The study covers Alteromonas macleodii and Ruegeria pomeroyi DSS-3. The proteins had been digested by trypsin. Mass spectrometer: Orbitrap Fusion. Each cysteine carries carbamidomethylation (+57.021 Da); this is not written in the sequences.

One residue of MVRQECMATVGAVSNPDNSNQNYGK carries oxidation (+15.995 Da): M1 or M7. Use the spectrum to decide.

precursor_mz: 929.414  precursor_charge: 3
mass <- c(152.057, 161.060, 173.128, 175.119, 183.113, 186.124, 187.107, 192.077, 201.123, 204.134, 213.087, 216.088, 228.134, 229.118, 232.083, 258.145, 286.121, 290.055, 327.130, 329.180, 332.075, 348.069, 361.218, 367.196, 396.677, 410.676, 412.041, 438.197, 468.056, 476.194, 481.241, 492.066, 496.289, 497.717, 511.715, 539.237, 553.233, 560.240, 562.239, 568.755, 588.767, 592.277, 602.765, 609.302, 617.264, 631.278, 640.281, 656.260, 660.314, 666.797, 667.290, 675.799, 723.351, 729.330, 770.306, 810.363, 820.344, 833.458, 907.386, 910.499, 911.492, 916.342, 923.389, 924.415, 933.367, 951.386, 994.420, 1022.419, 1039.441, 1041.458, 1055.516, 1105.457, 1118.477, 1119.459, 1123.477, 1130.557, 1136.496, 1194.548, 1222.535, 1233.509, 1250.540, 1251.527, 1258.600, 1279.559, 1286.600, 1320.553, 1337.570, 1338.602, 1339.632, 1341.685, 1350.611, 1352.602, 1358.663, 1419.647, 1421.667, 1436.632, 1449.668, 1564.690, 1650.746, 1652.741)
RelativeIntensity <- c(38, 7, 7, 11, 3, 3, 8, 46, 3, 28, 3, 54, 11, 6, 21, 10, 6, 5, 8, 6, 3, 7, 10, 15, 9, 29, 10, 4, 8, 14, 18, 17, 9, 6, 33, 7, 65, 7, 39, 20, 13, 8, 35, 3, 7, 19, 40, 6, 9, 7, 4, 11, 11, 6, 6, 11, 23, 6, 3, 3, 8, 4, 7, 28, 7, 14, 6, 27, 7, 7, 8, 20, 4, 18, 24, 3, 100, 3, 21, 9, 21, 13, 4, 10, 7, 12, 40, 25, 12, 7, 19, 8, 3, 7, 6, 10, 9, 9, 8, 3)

Result: site M1, M(ox)VRQECMATVGAVSNPDNSNQNYGK. Localization to M1 is in line with b(6)^2 at 410.676, b(5) at 660.314 and b(6) at 820.344; localization to M7 is not.

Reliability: 0.99
Fragment annotation: {"y(2)": 204.134, "y(3)": 367.196, "y(4)": 481.241, "y(5)": 609.302, "y(6)": 723.351, "y(7)": 810.363, "y(8)": 924.415, "y(9)": 1039.441, "y(10)": 1136.496, "y(10)^2": 568.755, "y(11)": 1250.540, "y(12)": 1337.570, "y(13)": 1436.632, "y(15)": 1564.690, "b(5)": 660.314, "b(6)": 820.344, "b(6)^2": 410.676, "b(7)": 951.386, "b(7)^2": 476.194, "b(8)": 1022.419, "b(8)^2": 511.715, "b(9)": 1123.477, "b(9)^2": 562.239, "b(10)": 1222.535, "b(11)": 1279.559, "b(11)^2": 640.281, "b(12)": 1350.611, "b(12)^2": 675.799, "b(13)": 1449.668, "b(15)": 1650.746, "b(24)^2": 1320.553, "y(2)-18": 186.124, "y(2)-17": 187.107, "y(5)-17": 592.277, "y(8)-17": 907.386, "y(10)-18": 1118.477, "y(10)-17": 1119.459, "y(10)-17^2": 560.240, "y(11)-17": 1233.509, "y(11)-17^2": 617.264, "b(2)-64": 183.113, "b(7)-18": 933.367, "b(9)-18": 1105.457, "b(9)-18^2": 553.233, "b(10)-18^2": 602.765, "b(11)-18^2": 631.278, "b(12)-64": 1286.600, "b(12)-18^2": 666.797, "b(12)-17^2": 667.290, "b(17)-17^2": 923.389, "a(8)": 994.420, "a(10)": 1194.548, "a(13)": 1421.667, "TV-28 internal": 173.128, "TV internal": 201.123, "PD internal": 213.087, "VGA internal": 228.134, "TVG internal": 258.145, "NPD internal": 327.130, "ATVG internal": 329.180, "PDNSNQ internal": 656.260}